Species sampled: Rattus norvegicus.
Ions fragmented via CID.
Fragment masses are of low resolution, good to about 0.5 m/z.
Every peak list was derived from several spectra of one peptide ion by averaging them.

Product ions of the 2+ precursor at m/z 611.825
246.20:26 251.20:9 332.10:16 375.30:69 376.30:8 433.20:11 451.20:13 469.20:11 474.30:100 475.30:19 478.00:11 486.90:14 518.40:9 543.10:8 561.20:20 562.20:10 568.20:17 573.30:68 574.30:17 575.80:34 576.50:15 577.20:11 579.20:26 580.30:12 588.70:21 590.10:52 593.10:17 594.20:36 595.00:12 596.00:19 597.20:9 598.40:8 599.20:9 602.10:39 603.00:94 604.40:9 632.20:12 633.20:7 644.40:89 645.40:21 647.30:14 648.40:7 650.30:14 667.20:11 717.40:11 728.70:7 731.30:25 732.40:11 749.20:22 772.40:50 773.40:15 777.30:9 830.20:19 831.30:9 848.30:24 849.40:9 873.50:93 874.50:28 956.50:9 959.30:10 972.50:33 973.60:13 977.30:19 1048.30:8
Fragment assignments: 246.20 -> y2 +AR | 375.30 -> y3 +E | 474.30 -> y4 +V | 573.30 -> y5 +V | 644.40 -> y6 +A | 772.40 -> y7 +Q | 873.50 -> y8 +T | 972.50 -> y9 +V | 486.90 -> y9²⁺ | 251.20 -> b2 +YS | 451.20 -> b4 +VT | 579.20 -> b5 +Q | 650.30 -> b6 +A | 749.20 -> b7 +V | 848.30 -> b8 +V | 977.30 -> b9 +E | 1048.30 -> b10 +A | 332.10 -> b3-H2O | 433.20 -> b4-H2O | 561.20 -> b5-H2O | 632.20 -> b6-H2O | 731.30 -> b7-H2O | 603.00 -> parent-H2O²⁺ | 376.30 -> y3 iso1 | 475.30 -> y4 iso1 | 574.30 -> y5 iso1 | 580.30 -> b5 iso1 | 645.40 -> y6 iso1 | 732.40 -> b7-H2O iso1 | 773.40 -> y7 iso1 | 849.40 -> b8 iso1 | 874.50 -> y8 iso1 | 973.60 -> y9 iso1
Peptide call: YSVTQAVVEAR
ID confidence: confident
Modified residues: none
Monoisotopic mass: 1221.6354 Da
Intensity explained: 68%
Protein match: Cadherin-related family member 5 (Cdhr5, Q9JIK1)
Location: 338-348
Species: Rattus norvegicus